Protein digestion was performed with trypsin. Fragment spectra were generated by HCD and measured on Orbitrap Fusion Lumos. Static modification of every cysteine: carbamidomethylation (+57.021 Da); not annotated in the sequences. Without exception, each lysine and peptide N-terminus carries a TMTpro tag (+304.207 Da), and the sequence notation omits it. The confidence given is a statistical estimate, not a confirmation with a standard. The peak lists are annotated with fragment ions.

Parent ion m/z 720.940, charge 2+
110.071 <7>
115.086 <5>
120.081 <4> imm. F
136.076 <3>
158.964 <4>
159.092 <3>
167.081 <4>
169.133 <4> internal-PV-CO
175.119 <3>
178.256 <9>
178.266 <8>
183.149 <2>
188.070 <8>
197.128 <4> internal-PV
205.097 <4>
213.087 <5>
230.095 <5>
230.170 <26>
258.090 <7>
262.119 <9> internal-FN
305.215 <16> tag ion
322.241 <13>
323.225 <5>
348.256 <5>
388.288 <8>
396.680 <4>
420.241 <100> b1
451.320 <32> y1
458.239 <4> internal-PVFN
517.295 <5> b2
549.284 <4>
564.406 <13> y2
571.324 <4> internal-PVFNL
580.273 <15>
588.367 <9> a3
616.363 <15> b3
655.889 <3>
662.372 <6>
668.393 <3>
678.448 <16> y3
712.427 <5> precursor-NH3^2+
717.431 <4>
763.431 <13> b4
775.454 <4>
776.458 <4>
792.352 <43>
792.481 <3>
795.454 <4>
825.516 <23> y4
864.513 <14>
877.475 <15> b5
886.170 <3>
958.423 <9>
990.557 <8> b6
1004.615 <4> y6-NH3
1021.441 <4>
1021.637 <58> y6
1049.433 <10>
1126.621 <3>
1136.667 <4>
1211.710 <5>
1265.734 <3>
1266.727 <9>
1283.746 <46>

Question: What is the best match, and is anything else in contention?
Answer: DPVFNLK
Assignment confidence: 99%
Not ruled out: none

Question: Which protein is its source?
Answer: Peroxisomal acyl-coenzyme A oxidase 2 (Acox2, Q9QXD1), residues 60 to 66.

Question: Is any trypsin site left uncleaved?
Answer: Missed sites: 0.

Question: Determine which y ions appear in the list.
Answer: y1, y2, y3, y4 and y6.

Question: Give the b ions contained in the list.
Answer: b1, b2, b3, b4, b5 and b6.